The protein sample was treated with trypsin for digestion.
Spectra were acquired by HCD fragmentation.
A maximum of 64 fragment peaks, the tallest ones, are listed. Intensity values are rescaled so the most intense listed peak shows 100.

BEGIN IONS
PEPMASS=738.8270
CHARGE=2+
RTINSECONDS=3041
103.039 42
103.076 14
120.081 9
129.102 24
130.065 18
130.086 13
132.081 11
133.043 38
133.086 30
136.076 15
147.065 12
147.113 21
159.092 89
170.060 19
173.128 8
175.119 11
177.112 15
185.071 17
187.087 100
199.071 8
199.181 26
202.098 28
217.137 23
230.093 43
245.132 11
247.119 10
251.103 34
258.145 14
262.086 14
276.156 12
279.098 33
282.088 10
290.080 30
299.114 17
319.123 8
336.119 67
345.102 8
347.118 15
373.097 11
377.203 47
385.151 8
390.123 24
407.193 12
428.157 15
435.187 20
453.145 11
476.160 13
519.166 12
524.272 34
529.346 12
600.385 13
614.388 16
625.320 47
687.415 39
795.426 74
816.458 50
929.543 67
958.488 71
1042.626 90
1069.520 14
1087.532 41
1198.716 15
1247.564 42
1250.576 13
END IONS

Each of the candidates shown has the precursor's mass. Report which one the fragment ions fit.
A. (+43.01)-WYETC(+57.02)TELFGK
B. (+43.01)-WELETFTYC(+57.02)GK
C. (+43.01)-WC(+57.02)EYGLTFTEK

Chosen: C ((+43.01)-WC(+57.02)EYGLTFTEK). b and y ions that find a matching peak: 3 for A, 3 for B and 12 for C.

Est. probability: 85%
Fragment matches: 147.113 y1+ +K, 276.156 y2+ +E, 377.203 y3+ +T, 524.272 y4+ +F, 625.320 y5+ +T, 795.426 y7+ +GL, 958.488 y8+ +Y, 1087.532 y9+ +E, 1247.564 y10+ +C(+57.02), 230.093 b1+ +(+43.01)-W, 390.123 b2+ +C(+57.02), 519.166 b3+ +E, 129.102 y1-H2O+, 130.086 y1-NH3+, 258.145 y2-H2O+, 1069.520 y9-H2O+, 202.098 a1+, 453.145 C(+57.02)EY internal, 120.081 imm(F), 133.043 imm(C(cam)), 136.076 imm(Y), 159.092 imm(W)